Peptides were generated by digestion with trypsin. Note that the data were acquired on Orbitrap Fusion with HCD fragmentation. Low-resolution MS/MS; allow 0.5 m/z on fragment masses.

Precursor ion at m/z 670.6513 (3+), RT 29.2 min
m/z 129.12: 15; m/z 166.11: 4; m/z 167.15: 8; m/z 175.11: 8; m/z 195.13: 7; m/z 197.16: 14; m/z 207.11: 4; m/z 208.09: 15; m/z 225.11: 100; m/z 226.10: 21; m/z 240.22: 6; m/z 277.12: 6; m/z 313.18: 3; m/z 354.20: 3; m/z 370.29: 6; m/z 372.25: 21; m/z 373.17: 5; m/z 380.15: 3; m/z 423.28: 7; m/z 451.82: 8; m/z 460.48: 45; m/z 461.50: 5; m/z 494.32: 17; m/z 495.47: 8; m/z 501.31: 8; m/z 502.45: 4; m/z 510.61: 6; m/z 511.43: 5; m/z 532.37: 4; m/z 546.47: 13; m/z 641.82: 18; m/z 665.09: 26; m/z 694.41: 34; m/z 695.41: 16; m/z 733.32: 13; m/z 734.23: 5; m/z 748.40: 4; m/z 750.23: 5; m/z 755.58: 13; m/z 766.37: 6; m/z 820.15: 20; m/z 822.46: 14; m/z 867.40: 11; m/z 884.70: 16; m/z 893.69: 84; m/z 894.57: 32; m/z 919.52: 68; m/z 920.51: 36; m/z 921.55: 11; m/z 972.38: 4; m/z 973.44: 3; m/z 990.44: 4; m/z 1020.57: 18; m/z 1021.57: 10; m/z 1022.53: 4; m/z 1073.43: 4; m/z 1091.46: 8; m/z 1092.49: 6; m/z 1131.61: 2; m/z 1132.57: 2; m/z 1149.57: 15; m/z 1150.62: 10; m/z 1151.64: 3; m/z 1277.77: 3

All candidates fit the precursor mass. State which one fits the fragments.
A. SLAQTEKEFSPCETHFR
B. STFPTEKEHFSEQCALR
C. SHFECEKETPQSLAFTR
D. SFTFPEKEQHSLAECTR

Answer: C
b and y ion matches: 4 for A, 3 for B, 23 for C and 2 for D.

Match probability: 0.99
Fragment ions: 175.11: y1; 197.16: a2; 207.11: b2-H2O; 208.09: b2-NH3; 225.11: b2; 354.20: b3-H2O; 372.25: b3; 373.17: b3 M+1; 423.28: y3; 460.48: y8++; 494.32: y4; 501.31: b4; 546.47: b9++; 641.82: y16+++; 694.41: y6; 695.41: y6 M+1; 733.32: b6; 734.23: b6 M+1; 755.58: y13++; 820.15: y14++; 822.46: y7; 893.69: y15++; 919.52: y8; 920.51: y8 M+1; 972.38: b8-H2O; 990.44: b8; 1020.57: y9; 1021.57: y9 M+1; 1073.43: b9-H2O; 1091.46: b9; 1092.49: b9 M+1; 1131.61: y10-H2O; 1149.57: y10; 1150.62: y10 M+1; 1277.77: y11